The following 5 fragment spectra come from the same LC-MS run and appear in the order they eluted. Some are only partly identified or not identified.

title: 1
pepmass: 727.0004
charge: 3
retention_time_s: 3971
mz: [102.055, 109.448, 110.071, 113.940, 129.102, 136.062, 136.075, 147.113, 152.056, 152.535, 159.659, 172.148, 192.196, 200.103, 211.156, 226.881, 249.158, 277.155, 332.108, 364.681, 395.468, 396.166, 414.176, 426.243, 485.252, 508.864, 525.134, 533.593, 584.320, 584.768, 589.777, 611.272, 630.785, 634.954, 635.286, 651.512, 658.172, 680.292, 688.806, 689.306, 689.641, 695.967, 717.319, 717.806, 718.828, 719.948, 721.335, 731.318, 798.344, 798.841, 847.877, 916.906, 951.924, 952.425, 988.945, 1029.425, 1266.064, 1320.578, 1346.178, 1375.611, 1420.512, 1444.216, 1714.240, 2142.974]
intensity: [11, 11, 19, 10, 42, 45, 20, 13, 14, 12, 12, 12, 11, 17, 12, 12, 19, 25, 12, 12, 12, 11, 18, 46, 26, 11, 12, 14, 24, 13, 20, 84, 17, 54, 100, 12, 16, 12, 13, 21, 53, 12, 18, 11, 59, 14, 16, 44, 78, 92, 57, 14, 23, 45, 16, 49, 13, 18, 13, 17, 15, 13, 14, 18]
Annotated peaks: 147.113 y1; 731.318 y6; 630.785 y11(2+); 1375.611 y12; 798.344 y14(2+); 847.877 y15(2+); 611.272 y16(3+); 951.924 y17(2+); 634.954 y17(3+); 689.306 y18(3+); 277.155 b2; 485.252 b4; 584.320 b5; 1320.578 b12; 952.425 b17(2+); 129.102 y1-18; 249.158 a2; 721.335 precursor-17(3+); 102.055 immonium E; 110.071 immonium H; 136.075 immonium Y; 635.286 y17(3+) iso1; 798.841 y14(2+) iso1
Peptide call: LYAHVYGN[Deamidated]GQSEKPDENEK [firm]

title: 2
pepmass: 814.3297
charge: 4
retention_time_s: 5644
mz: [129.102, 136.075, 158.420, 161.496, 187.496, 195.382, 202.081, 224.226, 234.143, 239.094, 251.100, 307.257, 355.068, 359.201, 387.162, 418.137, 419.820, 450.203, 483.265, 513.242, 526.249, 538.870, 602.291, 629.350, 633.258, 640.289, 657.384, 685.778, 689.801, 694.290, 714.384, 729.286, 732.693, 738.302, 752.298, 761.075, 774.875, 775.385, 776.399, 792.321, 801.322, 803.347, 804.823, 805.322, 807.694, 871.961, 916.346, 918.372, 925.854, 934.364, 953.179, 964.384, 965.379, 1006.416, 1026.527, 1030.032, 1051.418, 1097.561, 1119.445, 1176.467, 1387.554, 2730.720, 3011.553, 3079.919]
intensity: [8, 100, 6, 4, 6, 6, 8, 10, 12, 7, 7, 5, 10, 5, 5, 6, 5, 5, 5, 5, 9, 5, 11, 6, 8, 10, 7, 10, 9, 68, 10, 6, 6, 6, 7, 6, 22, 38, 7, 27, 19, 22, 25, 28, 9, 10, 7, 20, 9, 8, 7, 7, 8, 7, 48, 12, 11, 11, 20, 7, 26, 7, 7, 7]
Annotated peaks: 234.143 y2; 526.249 y4; 640.289 y5; 803.347 y6; 918.372 y7; 1119.445 y10; 1176.467 y11; 1387.554 y14; 694.290 y14(2+); 801.322 b8; 964.384 b9; 1051.418 b10; 129.102 y1-18; 685.778 y14-17(2+); 729.286 y15-17(2+); 202.081 SN internal; 251.100 SY internal; 136.075 immonium Y; 965.379 b9 iso1
Peptide call: GYNHGQGSYSYSNSYNSPGGGGGSDYNYESK at M+1 [good]

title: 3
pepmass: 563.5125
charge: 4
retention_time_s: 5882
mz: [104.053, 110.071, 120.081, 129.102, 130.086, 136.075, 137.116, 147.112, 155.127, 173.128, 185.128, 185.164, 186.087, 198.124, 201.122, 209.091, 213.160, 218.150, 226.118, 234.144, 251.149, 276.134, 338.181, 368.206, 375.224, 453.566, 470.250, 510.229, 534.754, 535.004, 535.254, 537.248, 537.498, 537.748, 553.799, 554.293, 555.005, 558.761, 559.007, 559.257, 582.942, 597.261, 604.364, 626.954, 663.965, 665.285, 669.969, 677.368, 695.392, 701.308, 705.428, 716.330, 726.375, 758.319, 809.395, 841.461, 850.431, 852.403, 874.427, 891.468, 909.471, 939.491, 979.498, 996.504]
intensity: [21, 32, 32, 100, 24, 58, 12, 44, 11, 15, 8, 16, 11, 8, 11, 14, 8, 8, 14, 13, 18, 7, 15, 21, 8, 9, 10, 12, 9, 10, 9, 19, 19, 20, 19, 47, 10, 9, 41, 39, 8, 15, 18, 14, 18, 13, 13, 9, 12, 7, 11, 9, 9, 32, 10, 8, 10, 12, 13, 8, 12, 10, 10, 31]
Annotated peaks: 147.112 y1; 375.224 y3; 604.364 y5; 368.206 y6(2+); 850.431 y7; 626.954 y16(3+); 669.969 y17(3+); 534.754 y18(4+); 665.285 b11(2+); 758.319 b13(2+); 129.102 y1-18; 130.086 y1-17; 226.118 b2-17; 597.261 b5-18; 558.761 precursor-18(4+); 559.007 precursor-17(4+); 104.053 immonium M; 110.071 immonium H; 136.075 immonium Y; 535.004 y18(4+) iso1; 535.254 y18(4+) iso2; 559.257 precursor-17(4+) iso1
Peptide call: NKEDQYDHLDAADMTKVEK at M+1 [good]

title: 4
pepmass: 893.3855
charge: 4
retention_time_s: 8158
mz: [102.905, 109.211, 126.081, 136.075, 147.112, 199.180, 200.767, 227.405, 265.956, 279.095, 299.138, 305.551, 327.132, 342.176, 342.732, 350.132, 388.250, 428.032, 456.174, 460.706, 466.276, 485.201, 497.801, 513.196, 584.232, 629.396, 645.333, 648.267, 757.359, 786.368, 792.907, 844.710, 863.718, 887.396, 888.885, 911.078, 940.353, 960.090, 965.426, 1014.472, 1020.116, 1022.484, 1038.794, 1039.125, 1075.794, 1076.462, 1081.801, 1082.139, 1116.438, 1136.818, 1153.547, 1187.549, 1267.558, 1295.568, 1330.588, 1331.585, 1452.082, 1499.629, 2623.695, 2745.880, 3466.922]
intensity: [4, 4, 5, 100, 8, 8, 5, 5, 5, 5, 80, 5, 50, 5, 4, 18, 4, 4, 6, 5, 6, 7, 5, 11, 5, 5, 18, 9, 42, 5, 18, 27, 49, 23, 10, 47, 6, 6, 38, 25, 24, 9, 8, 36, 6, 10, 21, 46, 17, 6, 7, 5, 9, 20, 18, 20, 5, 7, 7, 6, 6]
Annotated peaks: 147.112 y1; 645.333 y5; 757.359 y13(2+); 1295.568 y24(2+); 1020.116 y28(3+); 1039.125 y29(3+); 1082.139 y30(3+); 327.132 b2; 456.174 b3; 513.196 b4; 299.138 a2; 485.201 a4; 888.885 precursor-18(4+); 350.132 YEG internal; 136.075 immonium Y
Peptide call: YYEGYYAAGPGYGGRN[Deamidated]DSDPTYGQQGHPNTWK [tentative]

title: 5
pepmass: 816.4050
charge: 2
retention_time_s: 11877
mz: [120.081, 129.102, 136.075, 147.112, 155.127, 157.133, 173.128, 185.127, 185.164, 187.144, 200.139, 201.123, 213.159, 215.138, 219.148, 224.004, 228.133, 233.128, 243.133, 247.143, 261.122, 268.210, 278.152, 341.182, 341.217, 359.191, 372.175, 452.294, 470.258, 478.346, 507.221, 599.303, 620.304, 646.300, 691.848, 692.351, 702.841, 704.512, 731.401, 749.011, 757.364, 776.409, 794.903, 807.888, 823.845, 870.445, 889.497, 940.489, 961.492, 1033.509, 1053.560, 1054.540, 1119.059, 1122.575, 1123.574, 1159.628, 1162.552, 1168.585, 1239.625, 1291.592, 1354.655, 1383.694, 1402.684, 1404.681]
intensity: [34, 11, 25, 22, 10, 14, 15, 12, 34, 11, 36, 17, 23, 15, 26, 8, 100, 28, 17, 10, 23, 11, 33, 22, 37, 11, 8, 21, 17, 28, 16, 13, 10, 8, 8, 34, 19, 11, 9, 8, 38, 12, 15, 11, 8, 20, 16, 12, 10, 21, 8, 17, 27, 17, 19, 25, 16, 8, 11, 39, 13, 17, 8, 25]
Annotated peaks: 147.112 y1; 278.152 y2; 507.221 y4; 620.304 y5; 757.364 y6; 870.445 y7; 1033.509 y8; 1162.552 y9; 1291.592 y10; 646.300 y10(2+); 1404.681 y11; 702.841 y11(2+); 228.133 b2; 341.217 b3; 470.258 b4; 599.303 b5; 1239.625 b10; 1354.655 b11; 129.102 y1-18; 261.122 y2-17; 200.139 a2; 807.888 precursor-17(2+); 215.138 IE-28 internal; 243.133 IE internal; 372.175 IEE internal; 136.075 immonium Y
Peptide call: [Carbamyl]-AIIEEYLHLNDMK [firm]

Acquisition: Organism(s): Homo sapiens. Proteins were cut into peptides with trypsin. Spectra were acquired by HCD fragmentation.